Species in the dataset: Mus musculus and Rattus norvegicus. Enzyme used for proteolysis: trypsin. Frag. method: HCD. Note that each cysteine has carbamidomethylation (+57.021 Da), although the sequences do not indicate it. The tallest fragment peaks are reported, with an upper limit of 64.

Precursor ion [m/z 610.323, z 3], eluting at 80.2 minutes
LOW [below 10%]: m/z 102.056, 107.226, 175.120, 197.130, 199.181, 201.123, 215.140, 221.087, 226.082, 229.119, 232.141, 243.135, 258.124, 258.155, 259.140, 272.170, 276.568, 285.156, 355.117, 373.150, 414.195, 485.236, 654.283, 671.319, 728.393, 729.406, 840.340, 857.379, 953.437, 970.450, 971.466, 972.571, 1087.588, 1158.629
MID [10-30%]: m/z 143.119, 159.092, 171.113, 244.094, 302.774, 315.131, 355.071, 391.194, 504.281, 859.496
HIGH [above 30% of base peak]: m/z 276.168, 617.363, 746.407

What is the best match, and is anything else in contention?
GLNEAWADLLELIDTR
Probability correct: 0.99

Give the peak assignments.
102.06 Imm-E; 143.12 a2; 159.09 Imm-W; 171.11 b2; 175.12 y1; 201.12 int(DL-CO); 215.14 int(LE-CO); 226.08 int(NE-H2O); 229.12 int(DL); 243.14 int(LE); 244.09 int(NE); 258.12 int(AW); 258.16 y2-H2O; 259.14 y2-NH3; 276.17 y2; 285.16 b3; 315.13 int(NEA); 373.15 int(WAD); 391.19 y3; 414.20 b4; 485.24 b5; 504.28 y4; 617.36 y5; 654.28 b6-NH3; 671.32 b6; 728.39 y6-H2O; 746.41 y6; 857.38 b8; 859.50 y7; 953.44 b9-NH3; 972.57 y8; 1087.59 y9; 1158.63 y10

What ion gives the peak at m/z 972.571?
The ion y8 accounts for m/z 972.571: the last 8 residues (LLELIDTR), charge 1+.

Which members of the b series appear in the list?
b2, b3, b4, b5, b6 and b8.

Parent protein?
Spectrin beta chain, non-erythrocytic 1 (Sptbn1, Q62261, Mus musculus), residues 1782 to 1797 (not unique: other genes encoding it, 1).

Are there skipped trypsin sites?
Count: 0.